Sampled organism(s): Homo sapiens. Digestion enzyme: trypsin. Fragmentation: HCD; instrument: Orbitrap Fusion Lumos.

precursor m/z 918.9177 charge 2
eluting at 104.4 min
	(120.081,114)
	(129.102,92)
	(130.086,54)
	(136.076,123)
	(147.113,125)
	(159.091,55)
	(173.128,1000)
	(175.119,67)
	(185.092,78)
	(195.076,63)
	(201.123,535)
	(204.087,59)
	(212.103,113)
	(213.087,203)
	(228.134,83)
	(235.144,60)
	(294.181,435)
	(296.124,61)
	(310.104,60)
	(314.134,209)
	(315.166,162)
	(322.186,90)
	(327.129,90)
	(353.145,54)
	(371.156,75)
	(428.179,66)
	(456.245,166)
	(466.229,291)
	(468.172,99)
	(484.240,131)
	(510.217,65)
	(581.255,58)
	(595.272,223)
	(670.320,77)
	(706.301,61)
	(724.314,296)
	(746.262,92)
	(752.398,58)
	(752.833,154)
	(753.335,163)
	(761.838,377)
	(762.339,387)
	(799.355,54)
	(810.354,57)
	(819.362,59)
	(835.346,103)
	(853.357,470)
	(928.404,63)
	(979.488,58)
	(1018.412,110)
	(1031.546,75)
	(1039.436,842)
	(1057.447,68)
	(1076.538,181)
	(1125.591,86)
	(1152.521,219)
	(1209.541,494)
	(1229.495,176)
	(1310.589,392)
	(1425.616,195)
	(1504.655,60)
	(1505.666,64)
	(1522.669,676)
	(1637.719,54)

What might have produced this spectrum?
1. SLNPDTGLWEEEGDFK (99%)

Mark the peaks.
120.081	Imm-F
129.102	y1-H2O
130.086	y1-NH3
147.113	y1
159.091	Imm-W
173.128	a2
185.092	PD-CO internal
201.123	b2
212.103	NP internal
213.087	PD internal
228.134	LN internal
294.181	y2
296.124	PDT-H2O internal
314.134	PDT internal
315.166	b3
327.129	NPD internal
371.156	PDTG internal
428.179	NPDT internal
466.229	y4
484.240	PDTGL internal
510.217	b5-NH3
595.272	y5
670.320	PDTGLW internal
706.301	y6-H2O
724.314	y6
752.833	y13-H2O(2+)
753.335	y13-H2O(2+) M+1
761.838	y13(2+)
762.339	y13(2+) M+1
835.346	y7-H2O
853.357	y7
1039.436	y8
1152.521	y9
1209.541	y10
1310.589	y11
1425.616	y12
1504.655	y13-H2O
1505.666	y13-H2O M+1
1522.669	y13

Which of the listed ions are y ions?
y1, y2, y4, y5, y6, y7, y8, y9, y10, y11, y12 and y13.